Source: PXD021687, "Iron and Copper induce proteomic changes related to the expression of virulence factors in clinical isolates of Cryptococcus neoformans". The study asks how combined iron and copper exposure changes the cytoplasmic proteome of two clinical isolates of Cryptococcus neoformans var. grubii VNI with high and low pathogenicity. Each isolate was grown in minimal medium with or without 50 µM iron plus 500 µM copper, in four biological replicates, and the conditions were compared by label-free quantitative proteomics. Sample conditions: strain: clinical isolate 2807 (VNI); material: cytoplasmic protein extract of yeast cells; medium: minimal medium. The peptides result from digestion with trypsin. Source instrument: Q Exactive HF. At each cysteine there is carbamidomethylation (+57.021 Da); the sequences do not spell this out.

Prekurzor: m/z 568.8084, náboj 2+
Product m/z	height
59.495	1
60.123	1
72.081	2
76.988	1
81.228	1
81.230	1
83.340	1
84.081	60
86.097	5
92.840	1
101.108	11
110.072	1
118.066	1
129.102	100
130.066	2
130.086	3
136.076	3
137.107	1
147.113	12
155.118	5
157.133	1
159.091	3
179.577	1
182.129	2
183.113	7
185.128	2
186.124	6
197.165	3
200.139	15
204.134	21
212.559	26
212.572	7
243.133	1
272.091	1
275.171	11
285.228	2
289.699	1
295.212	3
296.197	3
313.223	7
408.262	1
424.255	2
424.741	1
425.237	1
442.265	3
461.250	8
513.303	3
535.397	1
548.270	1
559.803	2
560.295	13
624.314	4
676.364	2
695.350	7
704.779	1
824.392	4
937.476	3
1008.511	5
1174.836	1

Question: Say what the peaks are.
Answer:
y1	147.113
y2	204.134
y3	275.171
y4	461.250
y5	624.314
y6	695.350
y7	824.392
y8	937.476
y9	1008.511
b2	200.139
b3	313.223
b4	442.265
b5	513.303
b6	676.364
y1-H2O	129.102
y1-NH3	130.086
y2-H2O	186.124
b2-H2O	182.129
b2-NH3	183.113
b3-H2O	295.212
b3-NH3	296.197
b4-H2O	424.255
b4-NH3	425.237
a1	101.108
a3	285.228
precursor-H2O^2	559.803
precursor-NH3^2	560.295
internal AI-CO	157.133
internal AI	185.128
internal IE	243.133
imm(K-NH3)	84.081
imm(L/I)	86.097
imm(Y)	136.076
imm(W)	159.091

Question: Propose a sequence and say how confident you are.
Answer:
  KAIEAYWAGK: 99%

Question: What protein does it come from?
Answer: 5-methyltetrahydropteroyltriglutamate--homocysteine S-methyltransferase (CNAG_01890, J9VXF1), residues 20 to 29.

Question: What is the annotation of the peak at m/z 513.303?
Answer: The signal at m/z 513.303 is annotated b5: the first 5 residues (KAIEA), charge 1+.